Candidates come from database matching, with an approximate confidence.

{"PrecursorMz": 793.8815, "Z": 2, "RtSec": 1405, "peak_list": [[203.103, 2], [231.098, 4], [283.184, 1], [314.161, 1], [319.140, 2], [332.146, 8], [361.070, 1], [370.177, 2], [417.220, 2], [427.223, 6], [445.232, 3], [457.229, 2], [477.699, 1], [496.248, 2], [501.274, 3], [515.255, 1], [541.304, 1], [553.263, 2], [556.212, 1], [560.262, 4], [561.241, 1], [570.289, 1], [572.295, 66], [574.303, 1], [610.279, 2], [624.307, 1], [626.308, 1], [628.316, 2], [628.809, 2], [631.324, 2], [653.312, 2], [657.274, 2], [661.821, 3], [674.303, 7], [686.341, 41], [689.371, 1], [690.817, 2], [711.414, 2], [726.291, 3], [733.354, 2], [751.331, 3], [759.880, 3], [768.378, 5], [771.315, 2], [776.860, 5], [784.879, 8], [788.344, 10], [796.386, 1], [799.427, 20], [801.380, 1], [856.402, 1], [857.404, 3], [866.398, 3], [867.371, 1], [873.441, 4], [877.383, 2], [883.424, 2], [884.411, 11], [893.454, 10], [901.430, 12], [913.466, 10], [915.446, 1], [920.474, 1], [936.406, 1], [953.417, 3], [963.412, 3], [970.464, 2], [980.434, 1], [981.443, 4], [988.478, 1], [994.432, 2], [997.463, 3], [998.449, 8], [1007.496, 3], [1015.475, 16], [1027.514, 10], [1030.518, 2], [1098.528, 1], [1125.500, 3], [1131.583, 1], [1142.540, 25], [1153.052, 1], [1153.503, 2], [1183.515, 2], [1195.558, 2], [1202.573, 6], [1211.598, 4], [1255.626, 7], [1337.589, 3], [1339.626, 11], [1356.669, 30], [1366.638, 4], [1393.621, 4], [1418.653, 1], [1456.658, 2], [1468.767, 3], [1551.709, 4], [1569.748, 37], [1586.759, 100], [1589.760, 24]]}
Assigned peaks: 572.295 y4, 686.341 y5 +N, 799.427 y6 +L, 913.466 y7 +N, 1027.514 y8 +N, 1142.540 y9 +D, 1255.626 y10 +I, 628.316 y10^2, 1356.669 y11 +T, 231.098 b2 +TE, 332.146 b3 +T, 445.232 b4 +I, 560.262 b5 +D, 674.303 b6 +N, 788.344 b7 +N, 901.430 b8 +L, 1015.475 b9 +N, 1125.500 y9-NH3, 427.223 b4-H2O, 657.274 b6-NH3, 771.315 b7-NH3, 883.424 b8-H2O, 884.411 b8-NH3, 997.463 b9-H2O, 998.449 b9-NH3, 203.103 a2, 873.441 a8, 784.879 precursor-H2O^2, 1586.759 precursor
Possible identities:
  TETIDNNLNPNWR: 99%
PTMs: none
Molecular formula: C67H103N21O24
Precursor mass error: -0.0 ppm
Bonds covered: 8 of 12
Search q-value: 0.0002
Observed mass: 1585.748 Da
Stretches of unproven order: T1-E2, P10-R13

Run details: The sample was sourced from Phytophthora nicotianae. The study asks which membrane proteins of Phytophthora parasitica zoospores could mediate environmental sensing, and whether they are polarized between flagella and cell body. Flagella and cell bodies were separated by vortexing, enriched for membrane proteins, gel-fractionated into bands and analysed by label-free LC-MS/MS in four biological replicates per fraction. Proteins were cut into peptides with trypsin. Instrument for these spectra: timsTOF Pro.